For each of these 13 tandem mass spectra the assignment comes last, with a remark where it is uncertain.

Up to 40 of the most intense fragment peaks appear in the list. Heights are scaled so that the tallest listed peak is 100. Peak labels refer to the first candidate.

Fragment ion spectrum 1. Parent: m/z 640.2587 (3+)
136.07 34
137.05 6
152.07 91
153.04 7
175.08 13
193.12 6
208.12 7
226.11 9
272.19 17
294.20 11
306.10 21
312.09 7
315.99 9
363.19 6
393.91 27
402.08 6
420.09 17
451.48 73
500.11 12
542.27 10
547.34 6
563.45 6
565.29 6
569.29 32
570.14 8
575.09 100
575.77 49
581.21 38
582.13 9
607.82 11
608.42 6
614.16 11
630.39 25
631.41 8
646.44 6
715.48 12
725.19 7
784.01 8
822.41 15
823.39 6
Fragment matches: no ion series assigned
Ranked matches: no confident match

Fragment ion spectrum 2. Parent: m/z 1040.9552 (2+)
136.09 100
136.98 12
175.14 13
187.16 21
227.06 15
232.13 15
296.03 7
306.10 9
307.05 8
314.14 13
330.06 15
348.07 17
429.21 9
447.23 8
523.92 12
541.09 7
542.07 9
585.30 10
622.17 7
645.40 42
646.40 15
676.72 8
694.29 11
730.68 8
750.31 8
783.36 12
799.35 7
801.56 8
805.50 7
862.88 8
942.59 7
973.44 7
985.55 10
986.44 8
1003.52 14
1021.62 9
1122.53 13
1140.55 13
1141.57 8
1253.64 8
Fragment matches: no ion series assigned
Ranked matches: no confident match

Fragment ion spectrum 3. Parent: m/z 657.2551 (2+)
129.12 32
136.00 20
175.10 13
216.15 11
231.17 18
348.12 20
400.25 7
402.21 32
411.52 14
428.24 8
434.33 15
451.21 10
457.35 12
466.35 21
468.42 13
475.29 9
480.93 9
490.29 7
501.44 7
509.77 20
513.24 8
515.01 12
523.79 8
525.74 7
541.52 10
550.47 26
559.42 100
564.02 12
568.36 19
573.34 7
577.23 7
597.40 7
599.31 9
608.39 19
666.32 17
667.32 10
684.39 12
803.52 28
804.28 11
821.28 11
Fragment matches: 175.10: y1, 348.12: y5(2+), 468.42: y4-98, 597.40: y5-98, 684.39: y6-98, 821.28: y7-98, 475.29: y8-98(2+), 434.33: b4-98
Ranked matches:
#1 VS[Phospho]KHSESHS[Phospho]R, tentative
#2 VS[Phospho]KHSES[Phospho]HSR, doubtful
Same sequence; the site is what is uncertain.

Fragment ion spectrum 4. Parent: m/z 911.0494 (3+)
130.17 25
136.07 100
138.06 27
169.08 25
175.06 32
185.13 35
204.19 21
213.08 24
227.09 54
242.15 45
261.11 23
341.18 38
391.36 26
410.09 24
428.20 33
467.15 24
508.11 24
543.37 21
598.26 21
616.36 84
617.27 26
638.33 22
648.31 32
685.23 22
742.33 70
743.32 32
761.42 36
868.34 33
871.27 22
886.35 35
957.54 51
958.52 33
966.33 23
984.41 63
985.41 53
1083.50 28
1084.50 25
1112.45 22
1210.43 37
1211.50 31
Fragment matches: no ion series assigned
Ranked matches: none found

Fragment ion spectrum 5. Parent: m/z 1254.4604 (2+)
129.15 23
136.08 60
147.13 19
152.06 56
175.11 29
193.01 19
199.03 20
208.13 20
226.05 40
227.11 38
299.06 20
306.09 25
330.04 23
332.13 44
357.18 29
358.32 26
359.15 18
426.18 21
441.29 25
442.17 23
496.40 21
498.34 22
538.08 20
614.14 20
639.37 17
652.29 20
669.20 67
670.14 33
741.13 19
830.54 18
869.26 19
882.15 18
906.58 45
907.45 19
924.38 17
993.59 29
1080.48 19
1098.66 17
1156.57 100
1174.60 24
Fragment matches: no ion series assigned
Ranked matches: no reliable match

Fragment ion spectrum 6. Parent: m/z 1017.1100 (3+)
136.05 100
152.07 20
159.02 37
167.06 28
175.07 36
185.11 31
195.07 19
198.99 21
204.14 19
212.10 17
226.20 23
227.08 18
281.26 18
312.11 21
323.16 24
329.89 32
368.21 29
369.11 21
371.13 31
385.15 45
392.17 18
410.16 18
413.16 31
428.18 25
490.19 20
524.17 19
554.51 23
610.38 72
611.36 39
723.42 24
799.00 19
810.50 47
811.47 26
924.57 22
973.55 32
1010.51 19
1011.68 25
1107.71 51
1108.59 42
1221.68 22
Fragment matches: no ion series assigned
Ranked matches: not identified

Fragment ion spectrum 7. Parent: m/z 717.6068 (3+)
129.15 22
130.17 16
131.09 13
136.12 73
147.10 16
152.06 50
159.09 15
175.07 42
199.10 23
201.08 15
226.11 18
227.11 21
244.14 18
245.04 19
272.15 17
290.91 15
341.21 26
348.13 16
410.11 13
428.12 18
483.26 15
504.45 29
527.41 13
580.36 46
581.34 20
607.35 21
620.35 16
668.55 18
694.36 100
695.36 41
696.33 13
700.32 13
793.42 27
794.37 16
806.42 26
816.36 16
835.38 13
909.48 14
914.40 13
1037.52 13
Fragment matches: no ion series assigned
Ranked matches: no peptide assigned

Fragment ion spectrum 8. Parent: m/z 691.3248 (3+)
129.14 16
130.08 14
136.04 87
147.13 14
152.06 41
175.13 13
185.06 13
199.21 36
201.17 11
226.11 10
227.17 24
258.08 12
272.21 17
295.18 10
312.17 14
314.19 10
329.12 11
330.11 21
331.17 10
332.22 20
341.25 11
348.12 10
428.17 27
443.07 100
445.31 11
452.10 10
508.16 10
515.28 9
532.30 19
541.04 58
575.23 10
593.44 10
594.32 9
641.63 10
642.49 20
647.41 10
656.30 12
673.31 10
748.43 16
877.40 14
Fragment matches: 147.13: y1, 332.22: y3, 445.31: y4, 532.30: y5, 647.41: y6, 748.43: y7, 877.40: y8, 227.17: b2, 314.19: b3, 129.14: y1-18, 515.28: y5-17, 199.21: a2, 136.04: immonium Y
Ranked matches:
#1 LLSPYS[Phospho]PQTQETDSIGQK, tentative
#2 LLSPYSPQT[Phospho]QETDSIGQK, doubtful
#3 LLS[Phospho]PYSPQTQETDSIGQK, doubtful
Same sequence; the site is what is uncertain.

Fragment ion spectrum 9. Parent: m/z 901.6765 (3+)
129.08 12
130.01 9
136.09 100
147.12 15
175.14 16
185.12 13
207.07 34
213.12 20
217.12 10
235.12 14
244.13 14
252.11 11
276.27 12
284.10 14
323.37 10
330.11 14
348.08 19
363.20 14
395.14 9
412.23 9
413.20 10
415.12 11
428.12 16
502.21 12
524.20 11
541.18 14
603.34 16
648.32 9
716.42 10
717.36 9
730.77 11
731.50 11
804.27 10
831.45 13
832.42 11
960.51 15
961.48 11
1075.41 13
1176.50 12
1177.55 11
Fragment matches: 147.12: y1, 415.12: y3, 502.21: y4, 603.34: y5, 716.42: y6, 831.45: y7, 960.51: y8, 1075.41: y9, 1176.50: y10, 730.77: y13(2+), 235.12: b2, 363.20: b3, 129.08: y1-18, 217.12: b2-18, 207.07: a2, 961.48: y8+i, 1177.55: y10+i
Ranked matches:
#1 SFQVS[Phospho]DEQY[Phospho]PDATDEDLTSHMK, leaning
#2 SFQVS[Phospho]DEQYPDAT[Phospho]DEDLTSHMK, doubtful
Same sequence; the site is what is uncertain.

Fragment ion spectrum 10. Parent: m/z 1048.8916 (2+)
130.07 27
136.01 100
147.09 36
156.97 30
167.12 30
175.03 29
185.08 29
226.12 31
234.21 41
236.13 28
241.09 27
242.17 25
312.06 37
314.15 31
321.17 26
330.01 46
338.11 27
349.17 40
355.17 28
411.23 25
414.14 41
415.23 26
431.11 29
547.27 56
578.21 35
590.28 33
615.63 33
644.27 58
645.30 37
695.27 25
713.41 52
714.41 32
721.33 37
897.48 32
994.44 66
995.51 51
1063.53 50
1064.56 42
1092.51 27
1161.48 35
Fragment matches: no ion series assigned
Ranked matches: unknown

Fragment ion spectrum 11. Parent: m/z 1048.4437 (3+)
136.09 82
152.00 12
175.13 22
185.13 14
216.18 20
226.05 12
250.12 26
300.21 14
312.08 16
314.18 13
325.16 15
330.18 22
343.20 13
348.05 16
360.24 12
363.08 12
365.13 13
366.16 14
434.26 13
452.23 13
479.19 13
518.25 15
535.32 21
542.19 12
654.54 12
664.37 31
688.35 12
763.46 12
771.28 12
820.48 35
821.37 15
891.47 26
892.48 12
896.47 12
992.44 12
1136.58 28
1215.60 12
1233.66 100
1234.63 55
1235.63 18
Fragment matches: no ion series assigned
Ranked matches: unidentified

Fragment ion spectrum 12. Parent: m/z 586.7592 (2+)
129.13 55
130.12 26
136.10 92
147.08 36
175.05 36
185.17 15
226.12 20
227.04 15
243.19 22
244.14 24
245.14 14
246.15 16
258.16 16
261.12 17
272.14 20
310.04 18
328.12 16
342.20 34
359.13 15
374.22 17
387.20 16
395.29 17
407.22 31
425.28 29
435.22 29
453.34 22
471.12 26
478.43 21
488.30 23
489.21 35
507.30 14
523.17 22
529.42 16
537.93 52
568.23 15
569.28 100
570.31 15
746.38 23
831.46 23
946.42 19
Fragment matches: 175.05: y1, 359.13: y3, 244.14: b2, 342.20: y3-17, 488.30: y4-18, 489.21: y4-17, 831.46: y8-98, 946.42: y9-98, 226.12: b2-18, 569.28: b6-98, 407.22: b8-98(2+), 537.93: prec-98(2+), 570.31: b6-98+i
Ranked matches:
#1 KDS[Phospho]AQGFPSR, confident

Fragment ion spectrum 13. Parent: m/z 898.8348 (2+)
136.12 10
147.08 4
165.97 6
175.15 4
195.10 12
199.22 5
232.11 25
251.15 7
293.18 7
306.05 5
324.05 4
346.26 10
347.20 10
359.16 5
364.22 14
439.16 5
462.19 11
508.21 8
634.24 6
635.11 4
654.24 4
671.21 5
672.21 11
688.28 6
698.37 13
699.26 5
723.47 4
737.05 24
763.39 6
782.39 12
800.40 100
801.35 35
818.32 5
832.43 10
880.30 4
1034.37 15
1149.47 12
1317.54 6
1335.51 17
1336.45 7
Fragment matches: 175.15: y1, 232.11: y2, 347.20: y3, 462.19: y4, 634.24: y6, 763.39: y7, 364.22: b3, 1335.51: b12, 832.43: y8-98, 1149.47: y11-98, 737.05: y14-98(2+), 346.26: b3-18, 1317.54: b12-18, 199.22: a2, 1034.37: b9 or y10-98, 1336.45: b12+i
Ranked matches:
#1 LIHGEDSDS[Phospho]EGDDDGR, leaning
#2 LIHGEDS[Phospho]DSEGDDDGR, doubtful
Same sequence; the site is what is uncertain.

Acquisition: In terms of species, the sample is from Mus musculus. Instrument: Orbitrap Fusion Lumos. Fragment tolerance: 0.5 m/z.